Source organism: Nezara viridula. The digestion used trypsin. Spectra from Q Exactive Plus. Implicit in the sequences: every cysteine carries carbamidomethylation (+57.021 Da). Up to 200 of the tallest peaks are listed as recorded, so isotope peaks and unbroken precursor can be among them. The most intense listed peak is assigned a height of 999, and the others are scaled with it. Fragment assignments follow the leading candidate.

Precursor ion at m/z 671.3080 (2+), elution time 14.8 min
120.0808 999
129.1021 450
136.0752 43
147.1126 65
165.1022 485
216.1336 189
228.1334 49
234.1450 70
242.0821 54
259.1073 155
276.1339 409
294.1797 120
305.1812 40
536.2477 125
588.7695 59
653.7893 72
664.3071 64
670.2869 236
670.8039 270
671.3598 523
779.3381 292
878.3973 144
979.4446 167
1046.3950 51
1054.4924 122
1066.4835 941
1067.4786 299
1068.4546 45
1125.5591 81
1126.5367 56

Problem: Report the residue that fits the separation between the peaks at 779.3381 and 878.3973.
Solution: The interval measures 99.0592 and matches valine (V), residue mass 99.0684.

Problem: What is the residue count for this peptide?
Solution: Residue count: 12.

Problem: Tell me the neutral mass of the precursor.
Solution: 1340.601 Da, where the mass equals 2 times (m/z − 1.00728).

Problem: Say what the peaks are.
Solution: 147.1126 [y1 +K], 305.1812 [y3 +SA], 536.2477 [y5 +CA], 664.3071 [y6 +Q], 779.3381 [y7 +D], 878.3973 [y8 +V], 979.4446 [y9 +T], 1066.4835 [y10 +S], 276.1339 [b2 +FQ], 129.1021 [y1-H2O], 588.7695 [y11-H2O²⁺], 259.1073 [b2-NH3], 120.0808 [imm F], 1067.4786 [y10 M+1]

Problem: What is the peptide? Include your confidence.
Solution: FQSTVDQCASAK
Estimated confidence: secure

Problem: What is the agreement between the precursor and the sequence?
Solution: Calculated m/z 671.3088 implies an error of -1.2 ppm.